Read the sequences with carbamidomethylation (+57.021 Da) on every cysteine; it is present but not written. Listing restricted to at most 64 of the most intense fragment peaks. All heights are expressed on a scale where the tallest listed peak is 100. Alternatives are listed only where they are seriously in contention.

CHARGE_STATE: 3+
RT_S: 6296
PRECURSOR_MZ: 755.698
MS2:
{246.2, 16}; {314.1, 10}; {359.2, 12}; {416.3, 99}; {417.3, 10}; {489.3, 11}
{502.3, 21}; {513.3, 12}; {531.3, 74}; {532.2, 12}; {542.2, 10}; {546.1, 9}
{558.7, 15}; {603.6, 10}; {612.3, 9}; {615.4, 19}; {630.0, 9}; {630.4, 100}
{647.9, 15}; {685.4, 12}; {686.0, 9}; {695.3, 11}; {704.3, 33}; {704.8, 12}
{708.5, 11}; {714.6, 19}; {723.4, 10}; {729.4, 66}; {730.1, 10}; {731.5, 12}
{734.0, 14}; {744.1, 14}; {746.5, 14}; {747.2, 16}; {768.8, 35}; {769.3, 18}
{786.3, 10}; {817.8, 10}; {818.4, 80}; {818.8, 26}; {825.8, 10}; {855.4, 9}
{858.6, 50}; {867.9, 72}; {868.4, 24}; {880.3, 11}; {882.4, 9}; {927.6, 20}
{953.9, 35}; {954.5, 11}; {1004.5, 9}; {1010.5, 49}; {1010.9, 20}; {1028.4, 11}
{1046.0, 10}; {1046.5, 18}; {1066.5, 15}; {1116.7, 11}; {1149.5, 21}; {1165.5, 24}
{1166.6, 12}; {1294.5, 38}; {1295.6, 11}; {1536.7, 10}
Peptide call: VTYTNEGDDAVELEVVDGLAR
Estimated confidence: 99%
Alternative assignments: n/a
Modifications: none; Theoretical neutral mass: 2264.0808 Da; Intensity explained: 64%; Protein: Uncharacterized protein (AB1Y20_020885, A0AB34JUU1); Organism: Prymnesium parvum; Observed mass: 2264.072 Da; Order taken from the database: V1-D8, D9-A10
Peak assignments:
246.2: y2
359.2: y3
416.3: y4
417.3: y4 isotope
513.3: y5-H2O
531.3: y5
532.2: y5 isotope
630.4: y6
647.9: b12++
695.3: b13-H2O++
704.3: b13++
729.4: y7
768.8: b14++
818.4: b15++
858.6: y8
867.9: b16++
880.3: b8
953.9: b18++
1010.5: b19++
1046.0: b20++
1066.5: b10
1165.5: b11
1166.6: b11 isotope
1294.5: b12
1295.6: b12 isotope
1536.7: b14

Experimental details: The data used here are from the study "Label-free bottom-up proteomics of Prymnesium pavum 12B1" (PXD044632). In terms of species, the sample is from Prymnesium parvum. Recorded for this sample: strain: 12B1; material: lyophilized cell pellet; extract: tryptic peptides (urea/SDS lysate). The protein sample was treated with trypsin for digestion. The mass spectrometer used was Orbitrap Fusion, with CID as the fragmentation method. Fragment masses are of low resolution, good to about 0.5 m/z.